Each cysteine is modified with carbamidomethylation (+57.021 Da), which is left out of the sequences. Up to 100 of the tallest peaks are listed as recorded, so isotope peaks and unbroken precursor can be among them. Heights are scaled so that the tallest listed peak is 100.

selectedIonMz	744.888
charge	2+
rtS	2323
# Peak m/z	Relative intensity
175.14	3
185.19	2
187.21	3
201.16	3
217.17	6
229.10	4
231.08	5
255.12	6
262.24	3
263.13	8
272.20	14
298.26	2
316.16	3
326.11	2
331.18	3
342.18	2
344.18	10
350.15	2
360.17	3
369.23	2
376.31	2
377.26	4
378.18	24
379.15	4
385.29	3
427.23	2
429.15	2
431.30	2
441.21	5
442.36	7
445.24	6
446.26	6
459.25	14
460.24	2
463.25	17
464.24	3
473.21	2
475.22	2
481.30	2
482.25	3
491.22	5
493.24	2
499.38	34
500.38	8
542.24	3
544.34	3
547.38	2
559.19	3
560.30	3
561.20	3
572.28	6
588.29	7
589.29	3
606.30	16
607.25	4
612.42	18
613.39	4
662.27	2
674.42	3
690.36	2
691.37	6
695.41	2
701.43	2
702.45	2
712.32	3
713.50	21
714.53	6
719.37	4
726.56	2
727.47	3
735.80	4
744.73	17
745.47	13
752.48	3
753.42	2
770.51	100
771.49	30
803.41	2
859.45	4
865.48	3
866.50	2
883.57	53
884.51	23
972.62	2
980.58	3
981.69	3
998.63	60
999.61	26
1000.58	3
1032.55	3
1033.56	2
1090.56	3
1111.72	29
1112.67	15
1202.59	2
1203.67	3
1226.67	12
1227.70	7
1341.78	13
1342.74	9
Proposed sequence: FN[+0.9840]DLDLGTIGGLPR
Est. probability: 0.99
PTMs: deamidation on N2
Formula: C66H105N17O22
Explained intensity: 75%
Backbone bonds with an ion: 13 of 13
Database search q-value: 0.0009
Precursor neutral mass: 1487.761 Da
Order taken from the database: none
Labelled peaks: y1 = 175.14; b2 = 263.13; y2 = 272.20; a3 = 350.15; b3-H2O = 360.17; b3 = 378.18; b3 M+1 = 379.15; y3 = 385.29; y4 = 442.36; a4 = 463.25; b4-H2O = 473.21; y5-H2O = 481.30; b4 = 491.22; y5 = 499.38; y5 M+1 = 500.38; b5-H2O = 588.29; b5 = 606.30; b5 M+1 = 607.25; y6 = 612.42; y6 M+1 = 613.39; a6 = 691.37; b6-H2O = 701.43; y7 = 713.50; y7 M+1 = 714.53; b6 = 719.37; y8-H2O = 752.48; y8 = 770.51; y8 M+1 = 771.49; b8-H2O = 859.45; y9-H2O = 865.48; y9 = 883.57; y9 M+1 = 884.51; b9-H2O = 972.62; y10-H2O = 980.58; y10-H2O M+1 = 981.69; y10 = 998.63; y10 M+1 = 999.61; y11 = 1111.72; y11 M+1 = 1112.67; y12 = 1226.67; y12 M+1 = 1227.70; y13 = 1341.78; y13 M+1 = 1342.74

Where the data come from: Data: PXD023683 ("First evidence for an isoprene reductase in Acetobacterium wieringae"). Proteins were cut into peptides with trypsin. Data were collected with HCD fragmentation on Orbitrap Fusion Lumos. Fragment tolerance: 0.5 m/z.